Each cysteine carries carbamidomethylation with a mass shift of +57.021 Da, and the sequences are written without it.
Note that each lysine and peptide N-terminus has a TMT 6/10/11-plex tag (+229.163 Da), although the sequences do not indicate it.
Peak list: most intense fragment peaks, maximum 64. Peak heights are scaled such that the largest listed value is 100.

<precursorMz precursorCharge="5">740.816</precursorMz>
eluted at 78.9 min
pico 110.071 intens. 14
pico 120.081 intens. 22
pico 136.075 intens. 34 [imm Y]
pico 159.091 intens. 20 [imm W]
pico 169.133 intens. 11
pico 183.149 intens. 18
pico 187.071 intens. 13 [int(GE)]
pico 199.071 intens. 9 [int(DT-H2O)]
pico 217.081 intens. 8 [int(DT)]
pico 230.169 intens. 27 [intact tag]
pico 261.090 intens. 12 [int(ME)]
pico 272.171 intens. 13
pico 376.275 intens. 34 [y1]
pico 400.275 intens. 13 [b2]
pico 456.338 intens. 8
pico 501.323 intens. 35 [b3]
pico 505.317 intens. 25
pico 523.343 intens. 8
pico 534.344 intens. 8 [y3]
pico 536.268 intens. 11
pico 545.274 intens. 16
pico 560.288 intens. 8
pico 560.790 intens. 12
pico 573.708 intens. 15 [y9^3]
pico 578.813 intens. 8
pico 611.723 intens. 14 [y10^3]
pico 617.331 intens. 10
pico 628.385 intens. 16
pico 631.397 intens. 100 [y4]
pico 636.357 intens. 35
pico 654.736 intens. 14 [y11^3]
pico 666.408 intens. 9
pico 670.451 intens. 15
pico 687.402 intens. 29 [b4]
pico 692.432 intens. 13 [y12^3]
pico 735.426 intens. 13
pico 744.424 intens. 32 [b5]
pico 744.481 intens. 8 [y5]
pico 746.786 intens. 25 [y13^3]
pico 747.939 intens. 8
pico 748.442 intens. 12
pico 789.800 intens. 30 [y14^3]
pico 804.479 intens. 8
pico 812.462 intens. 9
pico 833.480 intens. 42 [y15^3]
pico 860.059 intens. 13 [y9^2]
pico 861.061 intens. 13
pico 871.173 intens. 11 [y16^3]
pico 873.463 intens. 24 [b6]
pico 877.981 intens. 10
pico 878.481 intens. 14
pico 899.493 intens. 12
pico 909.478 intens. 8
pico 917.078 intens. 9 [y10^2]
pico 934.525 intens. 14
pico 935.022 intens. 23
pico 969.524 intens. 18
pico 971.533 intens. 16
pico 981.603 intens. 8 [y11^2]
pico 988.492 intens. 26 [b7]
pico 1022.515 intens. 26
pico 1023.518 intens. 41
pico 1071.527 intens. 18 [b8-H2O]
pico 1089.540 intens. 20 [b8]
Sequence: GITWGEDTLMEYLENPKKYIPGTK (99%)
PTMs: only the fixed ones | Formula: C159[13C]16H275N33[15N]4O47S | Share of listed intensity explained: 57% | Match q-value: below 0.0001 | Protein match: Cytochrome c, somatic (Cycs, P62897) | Position in protein: 57-80 | Taxon: Mus musculus | Neutral mass: 3699.044 Da | Stretches of unproven order: G1-I2, P16-Y19, G22-T23

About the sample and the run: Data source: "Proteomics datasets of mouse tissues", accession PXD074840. Species of origin: Mus musculus. Enzyme used for proteolysis: trypsin. Instrument used: Orbitrap Exploris 240. Fragmentation used: HCD.